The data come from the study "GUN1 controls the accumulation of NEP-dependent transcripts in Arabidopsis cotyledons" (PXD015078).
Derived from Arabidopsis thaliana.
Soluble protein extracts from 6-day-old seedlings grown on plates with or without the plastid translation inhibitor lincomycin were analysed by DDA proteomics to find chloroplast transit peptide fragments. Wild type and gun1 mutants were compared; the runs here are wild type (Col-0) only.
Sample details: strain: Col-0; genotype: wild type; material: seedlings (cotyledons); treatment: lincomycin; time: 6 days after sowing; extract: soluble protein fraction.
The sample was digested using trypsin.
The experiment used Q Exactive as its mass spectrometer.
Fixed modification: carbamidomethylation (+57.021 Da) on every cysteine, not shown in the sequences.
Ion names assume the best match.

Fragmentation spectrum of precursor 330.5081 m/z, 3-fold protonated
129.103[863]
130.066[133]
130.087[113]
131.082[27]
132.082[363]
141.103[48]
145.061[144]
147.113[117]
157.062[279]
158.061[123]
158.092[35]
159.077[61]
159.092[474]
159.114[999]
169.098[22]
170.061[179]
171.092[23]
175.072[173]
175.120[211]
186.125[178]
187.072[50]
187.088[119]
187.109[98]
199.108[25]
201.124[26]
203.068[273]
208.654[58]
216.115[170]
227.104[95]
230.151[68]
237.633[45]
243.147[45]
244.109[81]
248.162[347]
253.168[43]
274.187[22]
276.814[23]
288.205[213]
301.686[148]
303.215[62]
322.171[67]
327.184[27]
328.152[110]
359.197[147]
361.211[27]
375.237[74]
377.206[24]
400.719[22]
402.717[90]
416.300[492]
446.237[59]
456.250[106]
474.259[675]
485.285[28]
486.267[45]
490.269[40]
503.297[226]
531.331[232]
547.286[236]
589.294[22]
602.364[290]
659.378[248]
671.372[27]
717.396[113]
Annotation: 129.103 [y1-H2O], 474.259 [y4], 159.092 [imm. W], 248.162 [y2], 659.378 [y6], 359.197 [y3-H2O], 145.061 [b2], 147.113 [y1], 130.087 [y1-NH3], 328.152 [int PET], 456.250 [y4-H2O], 230.151 [y2-H2O], 237.633 [y4^2+], 377.206 [y3]
Putative IDs: {"SGWGKPETK": 0.99}
Modified residues: none
Chemical formula: C44H68N12O14
Calculated monoisotopic mass: 988.4978 Da
Precursor mass error: +4.7 ppm
Share of listed intensity explained: 35%
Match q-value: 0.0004
Precursor neutral mass: 988.502 Da
Order taken from the database: S1-G2, G4-K5